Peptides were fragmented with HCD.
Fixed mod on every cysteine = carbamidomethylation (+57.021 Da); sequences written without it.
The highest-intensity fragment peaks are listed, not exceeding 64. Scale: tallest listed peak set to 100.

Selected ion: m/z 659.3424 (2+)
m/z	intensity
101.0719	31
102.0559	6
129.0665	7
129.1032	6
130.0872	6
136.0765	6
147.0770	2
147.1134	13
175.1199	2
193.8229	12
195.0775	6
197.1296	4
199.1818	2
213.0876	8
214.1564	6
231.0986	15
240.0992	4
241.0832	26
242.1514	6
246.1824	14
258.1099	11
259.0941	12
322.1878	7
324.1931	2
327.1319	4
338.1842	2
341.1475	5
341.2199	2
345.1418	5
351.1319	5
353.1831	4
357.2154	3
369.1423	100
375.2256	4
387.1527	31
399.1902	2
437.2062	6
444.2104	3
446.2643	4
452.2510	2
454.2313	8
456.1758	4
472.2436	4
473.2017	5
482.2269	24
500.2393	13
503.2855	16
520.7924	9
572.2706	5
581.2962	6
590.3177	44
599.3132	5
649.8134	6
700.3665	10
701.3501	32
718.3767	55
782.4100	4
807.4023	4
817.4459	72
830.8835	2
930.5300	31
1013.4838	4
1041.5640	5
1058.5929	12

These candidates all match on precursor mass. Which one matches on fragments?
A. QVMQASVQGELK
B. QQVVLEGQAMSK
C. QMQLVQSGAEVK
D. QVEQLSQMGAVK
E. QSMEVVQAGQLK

C
The b and y ion matches total 2 for A, 1 for B, 10 for C, 2 for D and 1 for E.

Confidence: 90%
Ion assignments:
| m/z | ion |
|---|---|
| 101.07 | a1 |
| 102.06 | immonium E |
| 129.07 | int. GA |
| 129.10 | y1-H2O |
| 130.09 | y1-NH3 |
| 147.11 | y1 |
| 214.16 | int. QL-CO |
| 240.10 | int. GAE-H2O |
| 242.15 | int. QL |
| 246.18 | y2 |
| 258.11 | int. GAE |
| 341.22 | int. QLV |
| 345.14 | int. SGAE |
| 357.22 | y3-H2O |
| 375.23 | y3 |
| 446.26 | y4 |
| 503.29 | y5 |
| 520.79 | y10-H2O++ |
| 590.32 | y6 |
| 700.37 | y7-H2O |
| 701.35 | y7-NH3 |
| 718.38 | y7 |
| 817.45 | y8 |
| 930.53 | y9 |
| 1041.56 | y10-NH3 |
| 1058.59 | y10 |